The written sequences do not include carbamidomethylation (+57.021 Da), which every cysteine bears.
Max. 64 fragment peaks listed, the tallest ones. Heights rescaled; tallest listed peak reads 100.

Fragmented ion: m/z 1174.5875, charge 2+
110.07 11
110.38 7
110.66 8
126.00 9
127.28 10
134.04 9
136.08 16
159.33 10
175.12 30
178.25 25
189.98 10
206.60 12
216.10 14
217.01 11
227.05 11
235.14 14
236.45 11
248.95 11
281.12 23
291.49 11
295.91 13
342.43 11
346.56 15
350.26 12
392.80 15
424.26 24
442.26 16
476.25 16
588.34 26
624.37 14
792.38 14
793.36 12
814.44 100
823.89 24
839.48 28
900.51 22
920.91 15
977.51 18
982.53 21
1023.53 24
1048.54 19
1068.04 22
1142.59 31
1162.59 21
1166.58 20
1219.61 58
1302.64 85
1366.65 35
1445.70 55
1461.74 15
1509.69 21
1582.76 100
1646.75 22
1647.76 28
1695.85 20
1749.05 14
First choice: LLNTFIHE(me)M(ox)GNAYPELTAQR
Confidence in the match: 0.90
PTMs: methylation on E8 and oxidation on M9 | Elemental formula: C104H162N28O32S | Calculated mass: 2347.1631 Da | Share of listed intensity explained: 65% | Bonds covered: 11 of 19 | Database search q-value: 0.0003 | Taxon: Prevotella intermedia | Precursor neutral mass: 2347.160 Da
Annotated peaks: 110.07 -> immonium H | 136.08 -> immonium Y | 175.12 -> y1 | 424.26 -> b4-18 | 442.26 -> b4 | 476.25 -> int(LNTF) | 588.34 -> y5 | 814.44 -> y7 | 823.89 -> y14(2+) | 839.48 -> b7 | 977.51 -> y8 | 982.53 -> b8 | 1048.54 -> y9 | 1142.59 -> precursor-64(2+) | 1162.59 -> y10 | 1219.61 -> y11 | 1302.64 -> y12-64 | 1366.65 -> y12 | 1445.70 -> y13-64 | 1509.69 -> y13 | 1582.76 -> y14-64 | 1646.75 -> y14 | 1647.76 -> y14+i | 1695.85 -> y15-64

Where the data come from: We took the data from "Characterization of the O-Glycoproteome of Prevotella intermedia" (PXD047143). The specimen is from Prevotella intermedia ATCC 25611 = DSM 20706. Digestion was done with trypsin. Source instrument: Orbitrap Fusion Lumos.